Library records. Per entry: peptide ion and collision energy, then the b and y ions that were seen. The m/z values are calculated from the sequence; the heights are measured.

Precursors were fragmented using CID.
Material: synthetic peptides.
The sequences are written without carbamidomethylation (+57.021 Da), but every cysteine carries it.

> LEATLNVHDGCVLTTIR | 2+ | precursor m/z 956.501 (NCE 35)
288.203 1 y2
314.171 1 b3
389.251 4 y3
415.219 5 b4
460.255 2 y8++
490.298 10 y4
497.254 1 b9++
525.764 1 b10++
528.303 3 b5
586.298 8 y10++
603.382 14 y5
635.832 2 y11++
642.346 3 b6
655.314 2 b12++
692.854 9 y12++
702.451 9 y6
741.414 10 b7
749.396 18 y13++
762.380 1 b14++
799.920 19 y14++
812.904 1 b15++
835.438 40 y15++
862.482 8 y7
869.446 1 b16++
878.473 11 b8
899.959 4 y16++
919.503 49 y8
993.500 18 b9
1034.530 53 y9
1050.521 3 b10
1171.589 100 y10
1210.552 5 b11
1270.657 23 y11
1309.620 14 b12
1384.700 30 y12
1422.705 10 b13
1497.784 4 y13
1523.752 3 b14
1598.832 1 y14
1624.800 2 b15
1669.869 1 y15
1737.884 4 b16

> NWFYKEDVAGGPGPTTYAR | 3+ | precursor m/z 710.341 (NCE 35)
205.113 1 y3++
246.156 1 y2
255.637 1 y4++
301.130 9 b2
306.161 1 y5++
354.687 5 y6++
370.182 1 b5++
383.198 2 y7++
409.219 5 y3
431.725 100 y8++
448.198 11 b3
460.235 22 y9++
488.746 25 y10++
492.217 6 b7++
510.267 8 y4
524.265 17 y11++
541.751 8 b8++
573.799 6 y12++
577.269 11 b9++
605.780 11 b10++
611.261 19 b4
611.315 19 y5
631.312 12 y13++
634.291 45 b11++
695.833 25 y14++
708.367 1 y6
711.328 1 b13++
739.356 6 b5
759.854 8 b14++
759.881 8 y15++
765.389 19 y7
810.378 10 b15++
841.413 18 y16++
860.902 12 b16++
862.442 56 y8
868.399 5 b6
914.947 58 y17++
919.463 13 y9
976.485 21 y10
977.952 20 b18++
983.426 7 b7
1007.987 5 y18++
1047.522 6 y11
1082.494 9 b8
1146.590 1 y12
1153.531 12 b9
1210.553 11 b10
1267.574 29 b11
1364.627 1 b12
1421.648 2 b13

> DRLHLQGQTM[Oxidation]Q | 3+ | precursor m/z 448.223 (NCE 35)
147.076 16 y1
193.113 1 b3++
272.135 1 b2
294.112 3 y2
318.185 1 b5++
382.214 1 b6++
385.219 7 b3
395.159 2 y3
474.754 8 b8++
479.724 1 y8++
522.278 2 b4
523.218 1 y4
525.278 14 b9++
536.266 1 y9++
580.240 2 y5
598.796 100 b10++
614.317 2 y10++
635.362 1 b5
708.298 1 y6
763.421 1 b6
820.442 1 b7
821.382 1 y7
948.501 1 b8
1049.549 1 b9

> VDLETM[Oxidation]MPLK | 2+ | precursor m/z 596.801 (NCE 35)
215.103 8 b2
260.197 22 y2
318.166 2 y5++
328.187 16 b3
357.250 21 y3
433.212 9 y7++
457.229 20 b4
488.290 36 y4
489.754 100 y8++
547.267 15 y9++
558.277 15 b5
635.326 17 y5
705.312 12 b6
736.373 61 y6
836.353 17 b7
865.416 43 y7
933.406 14 b8
978.500 31 y8
1046.490 22 b9
1093.527 6 y9

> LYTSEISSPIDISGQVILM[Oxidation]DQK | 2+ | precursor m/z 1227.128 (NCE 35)
378.202 1 b3
390.198 8 y3
465.234 2 b4
537.234 20 y4
594.277 8 b5
624.337 3 y11++
650.318 54 y5
707.361 14 b6
738.392 3 y13++
763.402 36 y6
794.393 7 b7
830.435 4 y15++
862.470 19 y7
873.951 3 y16++
881.425 16 b8
930.493 5 y17++
978.478 6 b9
990.529 8 y8
995.014 9 y18++
1038.530 27 y19++
1047.550 37 y9
1091.562 13 b10
1134.582 93 y10
1170.586 8 y21++
1206.589 14 b11
1247.666 24 y11
1319.673 13 b12
1362.693 43 y12
1406.705 14 b13
1463.726 2 b14
1475.777 6 y13
1572.830 100 y14
1591.785 6 b15
1659.862 27 y15
1690.853 13 b16
1746.894 34 y16
1803.938 10 b17
1859.978 6 y17
1917.021 1 b18
1989.021 1 y18

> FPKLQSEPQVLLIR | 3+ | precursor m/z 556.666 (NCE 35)
175.119 2 y1
187.115 1 b3++
201.147 1 y3++
245.128 2 b2
257.689 1 y4++
288.203 10 y2
307.687 1 b5++
351.203 2 b6++
371.253 1 y6++
373.223 3 b3
401.287 33 y3
415.724 30 b7++
419.779 2 y7++
464.250 8 b8++
484.300 3 y8++
486.307 2 b4
514.371 57 y4
527.816 1 y9++
528.280 23 b9++
577.814 20 b10++
591.846 1 y10++
613.440 42 y5
614.366 22 b5
634.356 13 b11++
648.388 3 y11++
690.898 11 b12++
701.398 5 b6
712.435 10 y12++
741.498 10 y6
747.440 3 b13++
760.962 8 y13++
830.441 100 b7
838.551 56 y7
927.493 1 b8
967.594 1 y8
1054.625 1 y9
1055.552 2 b9
1154.620 1 b10
1182.684 1 y10
1295.768 1 y11
1380.789 1 b12

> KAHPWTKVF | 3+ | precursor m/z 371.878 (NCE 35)
166.086 6 y1
169.103 1 b3++
197.128 1 y3++
200.139 1 b2
247.652 1 y4++
265.155 1 y2
310.669 2 b5++
337.198 21 b3
340.692 1 y5++
389.218 100 y6++
393.250 1 y3
425.240 1 b7++
434.251 1 b4
457.748 2 y7++
474.774 5 b8++
493.266 5 y8++
494.297 8 y4
620.330 1 b5
680.377 1 y5
721.378 1 b6
777.429 1 y6

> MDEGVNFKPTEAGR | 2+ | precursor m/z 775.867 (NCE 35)
232.140 1 y2
247.075 1 b2
303.178 7 y3
376.117 1 b3
379.711 1 y7++
432.220 2 y4
433.139 3 b4
461.210 1 b8++
510.267 6 y9++
532.207 4 b5
533.268 2 y5
559.801 4 y10++
560.261 4 b10++
588.312 13 y11++
630.321 100 y6
646.250 4 b6
652.833 60 y12++
660.300 3 b12++
688.811 1 b13++
710.347 5 y13++
758.416 35 y7
793.319 9 b7
905.484 20 y8
921.413 4 b8
1018.466 1 b9
1019.527 29 y9
1118.595 1 y10
1119.514 2 b10
1175.617 2 y11
1248.557 5 b11
1319.594 1 b12
1376.615 1 b13
1419.686 1 y13

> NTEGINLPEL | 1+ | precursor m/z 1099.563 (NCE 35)
345.140 1 b3
358.197 12 y3
402.162 1 b4
471.281 5 y4
515.246 4 b5
585.324 7 y5
629.289 8 b6
698.408 2 y6
742.373 100 b7
755.430 4 y7
839.426 3 b8
884.472 5 y8
968.468 14 b9
985.520 2 y9

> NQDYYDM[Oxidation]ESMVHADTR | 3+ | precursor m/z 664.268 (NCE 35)
196.100 1 y3++
243.109 6 b2
276.167 14 y2
300.148 1 y5++
349.683 1 y6++
358.136 4 b3
391.194 1 y3
415.203 2 y7++
458.719 3 y8++
462.231 2 y4
521.199 6 b4
523.240 4 y9++
596.758 7 y10++
599.290 8 y5
684.262 2 b5
698.358 1 y6
735.803 18 y12++
765.287 2 b12++
799.289 1 b6
800.806 1 b13++
817.335 17 y13++
829.398 1 y7
858.319 30 b14++
874.848 100 y14++
908.843 1 b15++
916.431 1 y8
938.877 1 y15++
946.325 1 b7
1045.473 1 y9
1075.367 1 b8
1162.399 1 b9
1192.509 1 y10
1293.440 1 b10
1392.508 1 b11